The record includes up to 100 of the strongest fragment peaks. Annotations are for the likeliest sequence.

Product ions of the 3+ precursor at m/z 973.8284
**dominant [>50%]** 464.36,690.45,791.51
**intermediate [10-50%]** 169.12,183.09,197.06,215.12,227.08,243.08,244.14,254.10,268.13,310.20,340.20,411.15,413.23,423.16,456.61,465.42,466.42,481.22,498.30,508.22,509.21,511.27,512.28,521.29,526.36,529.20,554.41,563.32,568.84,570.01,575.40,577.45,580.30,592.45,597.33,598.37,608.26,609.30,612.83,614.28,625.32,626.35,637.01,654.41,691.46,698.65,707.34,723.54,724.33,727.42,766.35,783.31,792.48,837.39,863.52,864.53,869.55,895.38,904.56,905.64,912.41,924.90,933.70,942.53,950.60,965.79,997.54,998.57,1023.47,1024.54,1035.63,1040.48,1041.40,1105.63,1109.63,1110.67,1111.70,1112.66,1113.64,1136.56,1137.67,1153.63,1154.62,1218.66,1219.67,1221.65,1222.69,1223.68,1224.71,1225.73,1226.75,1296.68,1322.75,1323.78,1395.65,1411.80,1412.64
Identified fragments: [(268.13, "y2"), (464.36, "y4"), (690.45, "y6"), (791.51, "y7"), (904.56, "y8"), (1035.63, "y9"), (1136.56, "y10"), (1296.68, "y11"), (1411.80, "y12"), (413.23, "b3"), (526.36, "b4"), (654.41, "b5"), (783.31, "b6"), (912.41, "b7"), (1040.48, "b8"), (1153.63, "b9"), (577.45, "b9 2+"), (1395.65, "b11"), (575.40, "y5-H2O"), (509.21, "b4-NH3"), (766.35, "b6-NH3"), (895.38, "b7-NH3"), (1023.47, "b8-NH3"), (498.30, "a4"), (691.46, "y6 isotope"), (792.48, "y7 isotope"), (1024.54, "b8-NH3 isotope"), (1041.40, "b8 isotope"), (1137.67, "y10 isotope")]
Potential peptides:
  QHFIQEEQILEIDC[+57.0215]TMLTPEPVLK[+8.0142] (0.99)
Modified residues: carbamidomethylation on C14 and a heavy SILAC label on K24; Chemical formula: C123[13C]6H207N29[15N]2O41S2; Calculated monoisotopic mass: 2918.4649 Da; From protein: Glycine--tRNA ligase (GARS1, P41250); Order not shown by the fragments: Q1-F3, L10-E11, P19-E20, P21-V22, L23-K24

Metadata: Sampled organism(s): Homo sapiens. Tandem mass spectra were obtained on Orbitrap Fusion. Expect fragment mass errors of up to 0.5 m/z.